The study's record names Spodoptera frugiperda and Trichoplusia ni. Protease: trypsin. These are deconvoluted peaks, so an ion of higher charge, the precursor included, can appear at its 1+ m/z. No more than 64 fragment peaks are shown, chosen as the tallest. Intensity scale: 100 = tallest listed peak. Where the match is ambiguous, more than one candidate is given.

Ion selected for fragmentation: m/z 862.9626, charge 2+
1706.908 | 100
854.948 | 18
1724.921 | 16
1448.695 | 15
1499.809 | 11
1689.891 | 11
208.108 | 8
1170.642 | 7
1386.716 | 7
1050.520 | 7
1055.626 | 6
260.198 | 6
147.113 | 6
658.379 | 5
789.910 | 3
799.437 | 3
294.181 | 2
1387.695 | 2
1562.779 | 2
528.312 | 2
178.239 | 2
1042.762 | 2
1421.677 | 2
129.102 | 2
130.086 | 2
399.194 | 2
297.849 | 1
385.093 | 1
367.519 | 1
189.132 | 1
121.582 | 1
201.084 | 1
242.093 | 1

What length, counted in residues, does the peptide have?
15 residues.

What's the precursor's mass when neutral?
1723.911 Da; that is (m/z − 1.00728) times 2.

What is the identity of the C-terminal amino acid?
Lysine, written K.

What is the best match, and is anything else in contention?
{"QPLSEDQLRPATELK": 0.99}

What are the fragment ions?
[(147.113, "y1"), (260.198, "y2"), (658.379, "y6"), (1055.626, "y9"), (528.312, "y9^2"), (1170.642, "y10"), (1386.716, "y12"), (1499.809, "y13"), (789.910, "b14^2"), (129.102, "y1-H2O"), (130.086, "y1-NH3"), (208.108, "b2-H2O"), (1050.520, "b9-NH3"), (1448.695, "b13-NH3"), (1724.921, "p")]

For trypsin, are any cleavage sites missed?
Missed sites: 0.

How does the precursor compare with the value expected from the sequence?
The deviation from the calculated m/z of 862.9625 is +0.1 ppm.

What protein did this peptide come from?
Ubiquitin conjugation factor E4 B (LOC118272028, A0A9R0DM84, Spodoptera frugiperda), residues 1203 to 1217; it is shared, with other genes numbering 2.

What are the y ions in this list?
y1, y2, y6, y9, y10, y12 and y13.